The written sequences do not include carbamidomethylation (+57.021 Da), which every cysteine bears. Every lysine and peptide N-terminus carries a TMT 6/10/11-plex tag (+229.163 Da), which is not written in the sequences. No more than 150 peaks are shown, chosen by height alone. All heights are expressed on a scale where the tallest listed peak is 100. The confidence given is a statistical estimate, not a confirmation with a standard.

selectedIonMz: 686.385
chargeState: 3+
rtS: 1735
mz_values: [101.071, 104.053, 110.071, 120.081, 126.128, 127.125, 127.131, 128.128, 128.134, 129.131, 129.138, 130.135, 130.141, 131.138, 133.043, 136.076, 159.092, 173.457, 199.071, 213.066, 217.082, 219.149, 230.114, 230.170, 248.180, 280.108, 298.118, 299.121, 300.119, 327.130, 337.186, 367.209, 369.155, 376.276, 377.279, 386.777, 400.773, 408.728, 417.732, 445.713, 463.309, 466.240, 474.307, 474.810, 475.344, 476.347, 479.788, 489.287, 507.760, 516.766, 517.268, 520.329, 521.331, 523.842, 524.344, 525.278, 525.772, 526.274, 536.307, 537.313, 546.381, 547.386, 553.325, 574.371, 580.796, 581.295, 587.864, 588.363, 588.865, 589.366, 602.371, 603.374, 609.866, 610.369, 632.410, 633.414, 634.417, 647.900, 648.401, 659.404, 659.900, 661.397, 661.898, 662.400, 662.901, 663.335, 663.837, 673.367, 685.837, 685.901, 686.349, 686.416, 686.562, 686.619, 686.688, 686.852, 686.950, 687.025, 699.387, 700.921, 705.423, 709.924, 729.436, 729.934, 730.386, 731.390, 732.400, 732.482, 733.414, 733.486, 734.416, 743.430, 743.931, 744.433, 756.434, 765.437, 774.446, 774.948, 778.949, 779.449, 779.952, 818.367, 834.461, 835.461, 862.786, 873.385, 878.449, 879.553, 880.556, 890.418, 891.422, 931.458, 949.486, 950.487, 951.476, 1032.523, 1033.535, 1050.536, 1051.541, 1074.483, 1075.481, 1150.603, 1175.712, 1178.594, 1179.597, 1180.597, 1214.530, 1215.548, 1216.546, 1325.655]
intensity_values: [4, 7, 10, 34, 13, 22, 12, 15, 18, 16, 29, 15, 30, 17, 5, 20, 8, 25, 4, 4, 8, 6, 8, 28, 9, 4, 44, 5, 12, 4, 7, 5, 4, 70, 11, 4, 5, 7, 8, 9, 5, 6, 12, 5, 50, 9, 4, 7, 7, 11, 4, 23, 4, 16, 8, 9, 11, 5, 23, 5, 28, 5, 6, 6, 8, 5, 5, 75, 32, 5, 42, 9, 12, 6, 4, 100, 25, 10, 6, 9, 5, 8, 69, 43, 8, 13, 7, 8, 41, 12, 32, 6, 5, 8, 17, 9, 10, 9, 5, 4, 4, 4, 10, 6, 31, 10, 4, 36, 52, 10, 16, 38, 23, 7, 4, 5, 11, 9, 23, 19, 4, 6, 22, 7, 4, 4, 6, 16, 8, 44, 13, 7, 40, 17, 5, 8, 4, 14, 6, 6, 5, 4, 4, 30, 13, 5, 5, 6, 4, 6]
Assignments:
101.071  immonium Q
104.053  immonium M
120.081  immonium F
126.128  reporter ion
127.125  reporter ion
127.131  reporter ion
128.128  reporter ion
128.134  reporter ion
129.131  reporter ion
129.138  reporter ion
130.135  reporter ion
130.141  reporter ion
131.138  reporter ion
230.170  cleaved tag
376.276  y1
377.279  y1 M+1
475.344  y2
476.347  y2 M+1
489.287  b3
546.381  y3
547.386  y3 M+1
602.371  b4
603.374  b4 M+1
633.414  y4
634.417  y4 M+1
732.482  y5
733.414  b5
733.486  y5 M+1
734.416  b5 M+1
834.461  b6
835.461  b6 M+1
879.553  y6
880.556  y6 M+1
949.486  b7
950.487  b7 M+1
1032.523  b8-H2O
1033.535  b8-H2O M+1
1050.536  b8
1051.541  b8 M+1
1150.603  a9
1178.594  b9
1179.597  b9 M+1
1180.597  b9 M+2
1325.655  b10
Assignment: TGTLMTDTQFVSAVK, very high, 99%
Elemental formula: C85[13C]8H155N19[15N]2O28S
Theoretical neutral mass: 2056.1280 Da
Explained intensity: 43%
Bonds covered: 12 of 14

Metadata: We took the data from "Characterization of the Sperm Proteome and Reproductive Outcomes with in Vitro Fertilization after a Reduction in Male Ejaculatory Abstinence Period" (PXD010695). The sample material stems from Homo sapiens. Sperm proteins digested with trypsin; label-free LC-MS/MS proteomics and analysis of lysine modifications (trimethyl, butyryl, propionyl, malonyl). Experimental condition: material: sperm from semen; clinical group: normal. Proteins were digested with trypsin. Setup: Orbitrap Fusion, HCD.